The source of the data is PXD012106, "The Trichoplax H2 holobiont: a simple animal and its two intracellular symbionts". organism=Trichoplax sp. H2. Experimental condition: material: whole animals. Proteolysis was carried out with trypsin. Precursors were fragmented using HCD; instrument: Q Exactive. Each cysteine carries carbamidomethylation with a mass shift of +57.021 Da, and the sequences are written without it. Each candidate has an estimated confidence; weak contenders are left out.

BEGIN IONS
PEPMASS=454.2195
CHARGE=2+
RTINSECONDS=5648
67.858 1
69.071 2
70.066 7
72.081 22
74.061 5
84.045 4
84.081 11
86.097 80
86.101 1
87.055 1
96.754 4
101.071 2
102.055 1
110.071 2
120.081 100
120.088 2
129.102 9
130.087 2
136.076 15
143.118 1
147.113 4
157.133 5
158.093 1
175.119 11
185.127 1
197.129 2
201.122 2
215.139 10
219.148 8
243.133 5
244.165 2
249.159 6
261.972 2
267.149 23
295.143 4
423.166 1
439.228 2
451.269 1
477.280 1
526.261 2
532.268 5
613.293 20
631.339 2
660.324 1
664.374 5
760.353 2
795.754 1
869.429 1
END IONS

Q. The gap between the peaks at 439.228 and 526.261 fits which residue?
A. Between the peaks lies a gap of 87.033, matching serine (S), for which the residue mass is 87.032.

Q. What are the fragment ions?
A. 175.119 y1, 439.228 y3, 526.261 y4, 613.293 y5, 295.143 b2, 158.093 y1-NH3, 267.149 a2, 74.061 Imm-T, 120.081 Imm-F, 136.076 Imm-Y

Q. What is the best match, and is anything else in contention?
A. FFSSYTR [99%]

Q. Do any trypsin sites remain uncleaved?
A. No missed cleavages.